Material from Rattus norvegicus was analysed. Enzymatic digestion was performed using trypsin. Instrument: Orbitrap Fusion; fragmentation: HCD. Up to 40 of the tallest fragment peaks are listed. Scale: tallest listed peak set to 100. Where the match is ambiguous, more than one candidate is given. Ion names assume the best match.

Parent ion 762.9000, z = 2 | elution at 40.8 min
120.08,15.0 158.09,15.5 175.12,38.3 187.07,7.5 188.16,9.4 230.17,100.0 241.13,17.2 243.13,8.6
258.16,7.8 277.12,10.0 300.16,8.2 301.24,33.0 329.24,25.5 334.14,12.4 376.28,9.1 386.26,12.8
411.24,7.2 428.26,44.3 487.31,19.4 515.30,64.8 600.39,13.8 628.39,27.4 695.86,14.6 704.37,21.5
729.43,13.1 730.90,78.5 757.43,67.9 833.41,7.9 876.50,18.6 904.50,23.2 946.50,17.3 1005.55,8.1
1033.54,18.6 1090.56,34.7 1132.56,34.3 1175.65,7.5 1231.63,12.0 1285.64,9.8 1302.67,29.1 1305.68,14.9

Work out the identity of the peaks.
120.08 [F immonium], 158.09 [y1-NH3], 175.12 [y1], 187.07 [internal GE], 230.17 [intact tag], 243.13 [internal EI], 258.16 [y2-CH4SO], 277.12 [internal EF], 300.16 [internal GEI], 301.24 [a1], 329.24 [b1], 334.14 [internal FEG], 386.26 [b2], 428.26 [y4-CH4SO], 487.31 [a3], 515.30 [b3], 600.39 [a4], 628.39 [b4], 704.37 [y6-CH4SO], 729.43 [a5], 730.90 [p-CH4SO++], 757.43 [b5], 833.41 [y7-CH4SO], 876.50 [a6], 904.50 [b6], 946.50 [y8-CH4SO], 1005.55 [a7], 1033.54 [b7], 1090.56 [b8], 1132.56 [y10-CH4SO]

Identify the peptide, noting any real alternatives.
(tmt)-VGEIEFEGLM(ox)R
ID confidence: 0.99

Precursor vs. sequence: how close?
The calculated m/z equals 762.9001; accordingly, the error equals -0.1 ppm.

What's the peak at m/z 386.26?
The ion at m/z 386.26 is b2, corresponding to the first 2 residues (VG), charge 1+.

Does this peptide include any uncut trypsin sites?
None.

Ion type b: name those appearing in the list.
b1, b2, b3, b4, b5, b6, b7 and b8.